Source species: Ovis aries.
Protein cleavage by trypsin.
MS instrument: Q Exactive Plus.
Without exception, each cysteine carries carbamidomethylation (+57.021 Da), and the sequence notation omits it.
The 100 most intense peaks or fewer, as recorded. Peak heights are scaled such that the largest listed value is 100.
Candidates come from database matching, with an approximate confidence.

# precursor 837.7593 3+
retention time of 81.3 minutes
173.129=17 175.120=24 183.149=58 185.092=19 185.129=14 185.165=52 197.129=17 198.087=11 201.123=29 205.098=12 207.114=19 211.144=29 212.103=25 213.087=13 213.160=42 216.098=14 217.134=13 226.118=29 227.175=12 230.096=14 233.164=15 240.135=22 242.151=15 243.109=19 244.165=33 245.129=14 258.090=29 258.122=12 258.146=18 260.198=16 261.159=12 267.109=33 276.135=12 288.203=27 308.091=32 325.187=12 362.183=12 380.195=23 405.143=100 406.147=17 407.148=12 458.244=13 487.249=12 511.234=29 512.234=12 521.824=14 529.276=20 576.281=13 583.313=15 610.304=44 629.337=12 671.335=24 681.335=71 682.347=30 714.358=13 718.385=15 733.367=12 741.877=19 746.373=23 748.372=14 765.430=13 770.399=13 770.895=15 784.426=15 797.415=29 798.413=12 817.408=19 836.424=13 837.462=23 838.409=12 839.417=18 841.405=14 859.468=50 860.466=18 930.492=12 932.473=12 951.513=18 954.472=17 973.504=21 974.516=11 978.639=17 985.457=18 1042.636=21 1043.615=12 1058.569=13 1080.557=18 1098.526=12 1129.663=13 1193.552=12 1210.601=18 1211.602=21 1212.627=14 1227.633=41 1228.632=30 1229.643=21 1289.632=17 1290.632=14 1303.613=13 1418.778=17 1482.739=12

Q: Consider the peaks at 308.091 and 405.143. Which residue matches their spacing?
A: The match is proline (P): gap 97.052, residue mass 97.053.

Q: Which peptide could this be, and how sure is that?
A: HEIMVAPDKEYLLIVIQNPCE 0.99

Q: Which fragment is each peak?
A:
- b2, 267.109
- y2, 308.091
- b3-H2O, 362.183
- b3, 380.195
- y3, 405.143
- y3 isotope, 406.147
- b4, 511.234
- b4 isotope, 512.234
- b5, 610.304
- b6, 681.335
- b13(2+), 770.399
- b13(2+) isotope, 770.895
- y8-H2O, 954.472